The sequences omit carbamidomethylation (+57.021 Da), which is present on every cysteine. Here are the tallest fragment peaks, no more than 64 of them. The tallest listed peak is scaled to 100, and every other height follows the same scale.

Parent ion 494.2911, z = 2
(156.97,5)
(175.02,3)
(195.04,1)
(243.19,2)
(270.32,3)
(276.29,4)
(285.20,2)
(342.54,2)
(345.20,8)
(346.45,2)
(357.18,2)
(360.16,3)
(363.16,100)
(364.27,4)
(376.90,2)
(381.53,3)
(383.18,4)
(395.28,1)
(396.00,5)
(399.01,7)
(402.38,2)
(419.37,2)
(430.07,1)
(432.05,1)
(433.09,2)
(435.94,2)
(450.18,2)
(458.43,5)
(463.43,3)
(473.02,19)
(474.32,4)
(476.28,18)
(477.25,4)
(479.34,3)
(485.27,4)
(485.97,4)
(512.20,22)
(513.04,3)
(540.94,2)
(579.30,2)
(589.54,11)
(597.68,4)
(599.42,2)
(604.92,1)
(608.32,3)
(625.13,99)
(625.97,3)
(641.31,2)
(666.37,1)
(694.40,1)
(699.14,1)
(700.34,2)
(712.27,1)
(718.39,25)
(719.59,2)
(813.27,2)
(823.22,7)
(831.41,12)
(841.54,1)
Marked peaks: {"y2": 276.29, "y4": 476.28, "y6": 718.39, "y7": 831.41, "b1": 156.97, "b3": 383.18, "b4": 512.20, "y6-H2O": 700.34, "parent-H2O^2": 485.27, "y4 iso1": 477.25, "b4 iso1": 513.04}
Matches:
1. (+43.01)-LLIESLEK (high)
Mods: carbamylation on the N-terminus
Formula: C44H78N10O15
Calculated mass: 986.5648 Da
Explained intensity: 23%
Bond coverage: 5 of 7
From protein: TBC1 domain family member 15 (Tbc1d15, Q9CXF4)
Location: 172-179
Protein's organism: Mus musculus
Order taken from the database: S5-L6, E7-K8

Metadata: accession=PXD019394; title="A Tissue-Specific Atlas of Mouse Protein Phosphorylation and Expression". In terms of species, the sample is from Mus musculus. Experimental condition: run type: fraction series; material: testis; extract: phosphopeptides, SCX-IMAC enrichment; fraction: 3. Cleaved with trypsin. Recorded with CID fragmentation (instrument: LTQ Orbitrap). Fragment tolerance: 0.5 m/z.